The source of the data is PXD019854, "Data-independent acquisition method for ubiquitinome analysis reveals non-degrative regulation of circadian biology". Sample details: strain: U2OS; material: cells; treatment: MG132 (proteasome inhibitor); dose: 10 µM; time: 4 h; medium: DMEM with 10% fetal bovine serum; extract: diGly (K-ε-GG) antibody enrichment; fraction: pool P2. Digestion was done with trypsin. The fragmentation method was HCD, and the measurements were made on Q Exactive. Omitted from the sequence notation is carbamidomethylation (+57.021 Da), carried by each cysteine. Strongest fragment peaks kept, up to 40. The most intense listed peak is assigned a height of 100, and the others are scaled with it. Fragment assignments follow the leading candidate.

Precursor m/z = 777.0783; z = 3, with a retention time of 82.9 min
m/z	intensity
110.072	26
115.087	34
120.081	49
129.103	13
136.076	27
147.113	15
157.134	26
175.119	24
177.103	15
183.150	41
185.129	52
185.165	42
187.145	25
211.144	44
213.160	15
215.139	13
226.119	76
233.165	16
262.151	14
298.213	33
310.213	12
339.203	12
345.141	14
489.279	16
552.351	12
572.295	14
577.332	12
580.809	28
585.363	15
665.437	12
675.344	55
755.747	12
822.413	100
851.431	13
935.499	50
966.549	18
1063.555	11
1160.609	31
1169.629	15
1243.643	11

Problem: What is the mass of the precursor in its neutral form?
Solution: 2328.213 Da. Working: subtract the proton mass 1.00728 from the m/z, then multiply by 3.

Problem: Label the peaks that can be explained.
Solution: 175.12 y1 | 262.15 y2 | 489.28 y4 | 675.34 y6 | 822.41 y7 | 935.50 y8 | 1063.56 y9 | 1160.61 y10 | 580.81 y10++ | 211.14 b2 | 310.21 b3 | 552.35 b4 | 665.44 b5 | 1169.63 b9 | 572.30 y10-NH3++ | 1243.64 y11-CH4SO | 183.15 a2 | 755.75 p-CH4SO+++ | 185.17 internal LV-CO | 213.16 internal LV | 226.12 internal PQ | 339.20 internal PQI | 120.08 imm F

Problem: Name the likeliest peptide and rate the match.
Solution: PLVK(gg)LLEDM(ox)PQIFGEQVSR - almost certain, 99%

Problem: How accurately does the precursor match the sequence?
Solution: Calculated m/z: 777.0789; error: -0.7 ppm.

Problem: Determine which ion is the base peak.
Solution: That's y7 at m/z 822.413, in other words the last 7 residues (FGEQVSR), charge 1+.

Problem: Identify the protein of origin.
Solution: BTB/POZ domain-containing protein KCTD14 (KCTD14, Q9BQ13), residues 117 to 135.